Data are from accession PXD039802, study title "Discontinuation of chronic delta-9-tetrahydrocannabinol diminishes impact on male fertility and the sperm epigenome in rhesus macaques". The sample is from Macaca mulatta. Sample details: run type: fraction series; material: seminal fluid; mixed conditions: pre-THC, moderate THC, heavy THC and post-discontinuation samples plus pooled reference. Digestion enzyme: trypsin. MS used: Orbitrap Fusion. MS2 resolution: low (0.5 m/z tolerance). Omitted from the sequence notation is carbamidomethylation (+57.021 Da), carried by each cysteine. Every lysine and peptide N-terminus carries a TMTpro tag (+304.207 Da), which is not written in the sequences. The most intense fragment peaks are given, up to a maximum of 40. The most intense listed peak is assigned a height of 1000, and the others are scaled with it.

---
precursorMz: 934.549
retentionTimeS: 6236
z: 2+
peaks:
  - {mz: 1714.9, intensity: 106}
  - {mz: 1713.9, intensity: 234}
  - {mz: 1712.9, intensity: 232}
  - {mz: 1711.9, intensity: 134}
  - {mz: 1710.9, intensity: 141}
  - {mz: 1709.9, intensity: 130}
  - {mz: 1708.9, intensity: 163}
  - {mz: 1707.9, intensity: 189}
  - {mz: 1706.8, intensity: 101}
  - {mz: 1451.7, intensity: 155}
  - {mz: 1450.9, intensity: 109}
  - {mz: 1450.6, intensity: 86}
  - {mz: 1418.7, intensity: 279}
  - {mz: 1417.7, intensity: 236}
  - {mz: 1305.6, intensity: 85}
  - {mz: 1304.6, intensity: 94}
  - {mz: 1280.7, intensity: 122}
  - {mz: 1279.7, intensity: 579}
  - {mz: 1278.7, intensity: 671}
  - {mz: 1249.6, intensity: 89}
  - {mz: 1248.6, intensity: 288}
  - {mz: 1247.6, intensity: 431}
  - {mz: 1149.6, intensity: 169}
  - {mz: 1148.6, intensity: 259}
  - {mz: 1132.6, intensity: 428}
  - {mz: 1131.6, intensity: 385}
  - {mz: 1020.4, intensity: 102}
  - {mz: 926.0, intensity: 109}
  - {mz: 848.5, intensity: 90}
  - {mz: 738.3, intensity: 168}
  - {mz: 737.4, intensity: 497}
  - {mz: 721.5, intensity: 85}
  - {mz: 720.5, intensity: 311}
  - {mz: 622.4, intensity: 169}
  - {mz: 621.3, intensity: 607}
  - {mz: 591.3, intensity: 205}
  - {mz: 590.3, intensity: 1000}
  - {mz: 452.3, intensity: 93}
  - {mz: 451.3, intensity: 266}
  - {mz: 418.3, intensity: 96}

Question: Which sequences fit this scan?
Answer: LGDFPWQVGIK (confidence 99%)

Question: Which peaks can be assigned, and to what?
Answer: [(590.3, "b_3"), (1278.7, "y_8"), (621.3, "y_3"), (1279.7, "y_8 M+1"), (737.4, "b_4"), (1247.6, "b_8"), (1131.6, "y_7"), (720.5, "y_4"), (1248.6, "b_8 M+1"), (451.3, "y_1"), (1148.6, "b_7"), (1417.7, "b_10"), (591.3, "b_3 M+1"), (622.4, "y_3 M+1"), (1149.6, "b_7 M+1"), (738.3, "b_4 M+1"), (1450.9, "y_10"), (1020.4, "b_6"), (418.3, "b_1"), (1304.6, "b_9"), (452.3, "y_1 M+1"), (848.5, "y_5"), (1305.6, "b_9 M+1"), (721.5, "y_4 M+1")]

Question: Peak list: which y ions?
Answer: y1, y3, y4, y5, y7, y8 and y10.

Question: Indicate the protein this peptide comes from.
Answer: Group XIIA secretory phospholipase A2 (CFI, F7HTT9), residues 347 to 357 (other genes whose proteins hold it: 1).

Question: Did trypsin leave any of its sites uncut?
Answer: No.